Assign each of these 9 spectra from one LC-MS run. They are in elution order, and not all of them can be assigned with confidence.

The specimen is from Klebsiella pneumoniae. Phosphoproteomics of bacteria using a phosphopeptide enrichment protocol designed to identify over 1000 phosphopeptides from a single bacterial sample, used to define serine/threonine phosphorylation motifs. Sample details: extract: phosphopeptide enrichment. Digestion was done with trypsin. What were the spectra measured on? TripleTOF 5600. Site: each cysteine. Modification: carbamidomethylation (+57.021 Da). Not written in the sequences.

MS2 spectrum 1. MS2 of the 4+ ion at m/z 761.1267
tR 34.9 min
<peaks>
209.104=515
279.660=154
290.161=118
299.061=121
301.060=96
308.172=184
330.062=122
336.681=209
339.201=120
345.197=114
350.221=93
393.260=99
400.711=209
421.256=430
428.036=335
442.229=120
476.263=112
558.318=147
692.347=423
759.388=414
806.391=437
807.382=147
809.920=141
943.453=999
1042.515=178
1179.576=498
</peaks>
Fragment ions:
b2: 209.104
b5²⁺: 279.660
b3-H2O: 290.161
b3: 308.172
b6²⁺: 336.681
int(PLQ): 339.201
int(VIH): 350.221
a4: 393.260
b7²⁺: 400.711
b4: 421.256
b8-H2O²⁺: 442.229
int(PLQH): 476.263
b5: 558.318
y6: 692.347
y13²⁺: 759.388
y7: 806.391
y14²⁺: 809.920
y8: 943.453
y9: 1042.515
y10: 1179.576
Assignment: HAVIHNQTNGSTYTPLQHVHNGQGQFR
Assignment confidence: 99%
Elemental formula: C131H197N45O40
Precursor mass error: +0.4 ppm
Cleavages seen: 13 of 26
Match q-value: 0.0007

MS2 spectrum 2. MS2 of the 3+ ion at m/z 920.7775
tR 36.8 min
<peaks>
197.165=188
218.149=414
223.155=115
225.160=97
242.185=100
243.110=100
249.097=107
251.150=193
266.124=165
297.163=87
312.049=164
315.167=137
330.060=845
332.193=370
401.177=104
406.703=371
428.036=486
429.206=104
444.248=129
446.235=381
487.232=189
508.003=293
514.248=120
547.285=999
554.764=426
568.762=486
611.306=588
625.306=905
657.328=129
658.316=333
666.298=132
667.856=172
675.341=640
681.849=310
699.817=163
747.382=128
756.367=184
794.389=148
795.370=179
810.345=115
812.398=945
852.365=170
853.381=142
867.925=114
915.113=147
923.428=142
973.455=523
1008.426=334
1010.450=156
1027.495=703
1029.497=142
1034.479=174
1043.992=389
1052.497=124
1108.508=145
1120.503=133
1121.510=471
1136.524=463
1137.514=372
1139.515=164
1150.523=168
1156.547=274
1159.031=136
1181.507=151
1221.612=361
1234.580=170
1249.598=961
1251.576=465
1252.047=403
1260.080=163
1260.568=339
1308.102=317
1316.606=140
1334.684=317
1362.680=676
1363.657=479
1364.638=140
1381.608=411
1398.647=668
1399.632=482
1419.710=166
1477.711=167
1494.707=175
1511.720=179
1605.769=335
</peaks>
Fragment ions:
y2: 218.149
b2-NH3: 225.160
b2: 242.185
int(GGQ): 243.110
int(QH): 266.124
y3-NH3: 315.167
y3: 332.193
int(ERD): 401.177
y7²⁺: 406.703
y4-NH3: 429.206
b4: 444.248
y4: 446.235
b8²⁺: 487.232
y9²⁺: 514.248
y5: 547.285
b9²⁺: 568.762
b10²⁺: 625.306
y6-H2O: 657.328
y6-NH3: 658.316
y6: 675.341
b11²⁺: 681.849
y13²⁺: 699.817
y14²⁺: 756.367
y7-H2O: 794.389
y7-NH3: 795.370
y7: 812.398
precursor-NH3³⁺: 915.113
y8-NH3: 923.428
b8: 973.455
y9-NH3: 1010.450
y9: 1027.495
b18-H2O²⁺: 1034.479
b9: 1136.524
y10-NH3: 1139.515
y20-NH3²⁺: 1150.523
y10: 1156.547
y20²⁺: 1159.031
a10: 1221.612
b10: 1249.598
y22-NH3²⁺: 1251.576
y22²⁺: 1260.080
y23-NH3²⁺: 1308.102
y23²⁺: 1316.606
b11: 1362.680
y13-NH3: 1381.608
y13: 1398.647
b12: 1419.710
y14-NH3: 1494.707
y14: 1511.720
Assignment: KLSDEERDYIIGGQESQHQTNNAK
Assignment confidence: 99%
Elemental formula: C114H182N36O44
Precursor mass error: -0.1 ppm
Cleavages seen: 16 of 23
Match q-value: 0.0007

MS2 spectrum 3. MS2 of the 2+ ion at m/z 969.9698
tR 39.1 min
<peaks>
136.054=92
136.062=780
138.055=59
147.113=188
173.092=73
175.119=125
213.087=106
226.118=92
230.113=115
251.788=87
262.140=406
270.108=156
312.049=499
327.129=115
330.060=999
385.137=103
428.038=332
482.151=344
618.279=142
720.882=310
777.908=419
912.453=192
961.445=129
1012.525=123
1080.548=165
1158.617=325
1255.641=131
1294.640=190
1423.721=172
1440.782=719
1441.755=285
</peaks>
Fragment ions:
y1: 147.113
int(PD): 213.087
y2: 262.140
b3: 270.108
int(PDN): 327.129
b4: 385.137
b5-NH3: 482.151
y13²⁺: 720.882
y14²⁺: 777.908
y17²⁺: 912.453
precursor-NH3²⁺: 961.445
y10: 1158.617
y11-NH3: 1255.641
y13-NH3: 1423.721
y13: 1440.782
Assignment: DGPDNPANGPRPLYNVDK
Assignment confidence: 90%
Elemental formula: C83H127N25O29
Precursor mass error: +1.0 ppm
Cleavages seen: 7 of 17
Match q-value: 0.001
Organism: Klebsiella pneumoniae

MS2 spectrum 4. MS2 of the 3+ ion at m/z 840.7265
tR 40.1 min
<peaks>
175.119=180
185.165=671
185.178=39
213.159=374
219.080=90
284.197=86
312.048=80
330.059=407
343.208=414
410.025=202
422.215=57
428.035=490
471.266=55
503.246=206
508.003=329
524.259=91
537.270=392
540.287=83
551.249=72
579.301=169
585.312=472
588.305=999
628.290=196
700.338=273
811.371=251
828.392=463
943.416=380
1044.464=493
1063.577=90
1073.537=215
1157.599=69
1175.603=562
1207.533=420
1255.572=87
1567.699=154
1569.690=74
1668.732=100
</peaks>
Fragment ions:
y1: 175.119
a2: 185.165
b2: 213.159
int(AM(+15.99)): 219.080
b3: 284.197
y3: 343.208
y4: 471.266
y5: 585.312
y6: 700.338
y7-NH3: 811.371
y7: 828.392
y8: 943.416
y9: 1044.464
y10: 1207.533
y13: 1567.699
y14: 1668.732
Assignment: LVAM(+15.99)GGIGHTSCLYTDQDNQPAR
Assignment confidence: 99%
Elemental formula: C104H166N32O37S2
Precursor mass error: +1.7 ppm
Cleavages seen: 13 of 22
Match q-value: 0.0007

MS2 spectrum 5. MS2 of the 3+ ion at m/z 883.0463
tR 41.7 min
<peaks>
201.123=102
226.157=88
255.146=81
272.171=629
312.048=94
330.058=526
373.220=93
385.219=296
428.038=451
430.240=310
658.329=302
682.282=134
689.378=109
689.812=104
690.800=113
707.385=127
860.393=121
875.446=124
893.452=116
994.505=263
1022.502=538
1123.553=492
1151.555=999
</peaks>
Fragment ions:
a2: 201.123
y2-NH3: 255.146
y2: 272.171
y3: 373.220
b3: 385.219
y4: 430.240
y6: 658.329
b7-H2O: 689.378
b7: 707.385
y8: 860.393
b8-H2O: 875.446
b8: 893.452
a9: 994.505
b9: 1022.502
a10: 1123.553
b10: 1151.555
Assignment: EVRPPAGWEEPGSS(+79.97)NNSDNNGTPR
Assignment confidence: 45%
Other contenders: EVRPPAGWEEPGS(+79.97)SNNSDNNGTPR (prob. 40%); EVRPPAGWEEPGSSNNS(+79.97)DNNGTPR (prob. 5%)
The doubt is over which residue is modified.

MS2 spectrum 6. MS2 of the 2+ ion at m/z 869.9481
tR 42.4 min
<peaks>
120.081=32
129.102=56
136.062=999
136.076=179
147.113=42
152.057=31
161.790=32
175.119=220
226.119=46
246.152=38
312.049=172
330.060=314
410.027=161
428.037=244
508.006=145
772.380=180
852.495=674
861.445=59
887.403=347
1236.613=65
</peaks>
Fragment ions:
imm(F): 120.081
y1: 175.119
b7: 772.380
y7: 852.495
b8: 887.403
Assignment: QAFRPGDDPQPLIER
Assignment confidence: 90%
Elemental formula: C76H119N23O24
Precursor mass error: +1.0 ppm
Cleavages seen: 3 of 14
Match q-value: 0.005

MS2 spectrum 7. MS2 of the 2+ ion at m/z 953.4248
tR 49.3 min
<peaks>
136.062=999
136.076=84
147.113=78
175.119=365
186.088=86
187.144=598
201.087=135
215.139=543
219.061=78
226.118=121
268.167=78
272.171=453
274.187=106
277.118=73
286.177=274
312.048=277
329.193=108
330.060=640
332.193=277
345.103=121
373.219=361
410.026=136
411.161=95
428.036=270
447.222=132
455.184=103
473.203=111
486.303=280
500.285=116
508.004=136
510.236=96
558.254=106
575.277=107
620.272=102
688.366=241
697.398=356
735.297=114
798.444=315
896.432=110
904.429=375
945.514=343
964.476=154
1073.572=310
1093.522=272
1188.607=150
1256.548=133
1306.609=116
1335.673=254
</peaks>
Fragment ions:
y1: 175.119
b2-H2O: 226.118
y2: 272.171
int(DGGD): 345.103
y3: 373.219
b5-H2O: 455.184
b5: 473.203
y4: 486.303
b6: 620.272
y7-H3PO4: 697.398
b7: 735.297
y8-H3PO4: 798.444
y8: 896.432
precursor-H3PO4²⁺: 904.429
y9-H3PO4: 945.514
y10-H3PO4: 1073.572
y11-H3PO4: 1188.607
y12-H3PO4: 1335.673
Assignment: KDGGDFDQFTGAT(+79.97)ITPR
Assignment confidence: 95%
Elemental formula: C79H121N22O31P
Precursor mass error: +2.3 ppm
Cleavages seen: 8 of 16
Another precursor seems to contribute: TLAEGQNVEFEIQDGQK [z=2] - y1 147.113, b2 215.139, b3 286.177, y3 332.193, y4 447.222, y5 575.277, y6 688.366, y8 964.476, y9 1093.522

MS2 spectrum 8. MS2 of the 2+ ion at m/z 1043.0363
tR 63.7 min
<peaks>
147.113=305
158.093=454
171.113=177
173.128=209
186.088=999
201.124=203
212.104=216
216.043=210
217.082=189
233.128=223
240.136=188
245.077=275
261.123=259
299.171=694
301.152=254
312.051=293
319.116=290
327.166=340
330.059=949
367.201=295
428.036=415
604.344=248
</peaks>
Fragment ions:
y1: 147.113
a2: 158.093
b2: 186.088
b3: 299.171
int(PTQ): 327.166
y3: 367.201
Assignment: NAIPTQSVLTITS(+79.97)NVVYGK
Assignment confidence: 30%
Other contenders: NAIPTQSVLTIT(+79.97)SNVVYGK (prob. 15%); NAIPTQSVLT(+79.97)ITSNVVYGK (prob. 10%); none of these (prob. 45%)
The doubt is over which residue is modified.

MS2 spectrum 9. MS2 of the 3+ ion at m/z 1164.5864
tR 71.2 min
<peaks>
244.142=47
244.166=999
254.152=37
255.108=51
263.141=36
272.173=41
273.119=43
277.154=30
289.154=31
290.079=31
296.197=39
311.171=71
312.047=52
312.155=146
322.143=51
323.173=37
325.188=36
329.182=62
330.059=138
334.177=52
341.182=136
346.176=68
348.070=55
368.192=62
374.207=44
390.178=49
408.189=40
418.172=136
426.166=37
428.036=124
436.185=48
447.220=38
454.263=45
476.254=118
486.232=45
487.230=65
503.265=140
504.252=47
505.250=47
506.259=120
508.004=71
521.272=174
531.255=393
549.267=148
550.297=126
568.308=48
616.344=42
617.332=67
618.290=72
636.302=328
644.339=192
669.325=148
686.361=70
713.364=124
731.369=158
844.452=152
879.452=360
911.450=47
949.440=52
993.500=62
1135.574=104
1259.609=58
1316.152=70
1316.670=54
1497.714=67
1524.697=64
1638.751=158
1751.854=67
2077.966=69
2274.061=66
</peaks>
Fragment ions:
y2: 244.166
int(GGTG): 273.119
int(YL): 277.154
b4-H2O: 311.171
int(PVD): 312.155
int(NPL): 325.188
b4: 329.182
int(GYL): 334.177
y3-H2O: 341.182
b5-H2O: 368.192
int(PLY): 374.207
int(YFD): 426.166
y4: 506.259
a6: 521.272
b6-H2O: 531.255
b6: 549.267
int(PLYFD): 636.302
b7-H2O: 644.339
y5: 669.325
b8-H2O: 731.369
b9-H2O: 844.452
y7: 879.452
y8: 993.500
y10: 1135.574
y14: 1497.714
y16-NH3: 1638.751
y20: 2077.966
Assignment: LGGTGYLSILPVDQGVEHSAGASFAANPLYFDPK
Assignment confidence: 90%
Elemental formula: C160H239N39O49
Precursor mass error: -1.0 ppm
Cleavages seen: 10 of 33
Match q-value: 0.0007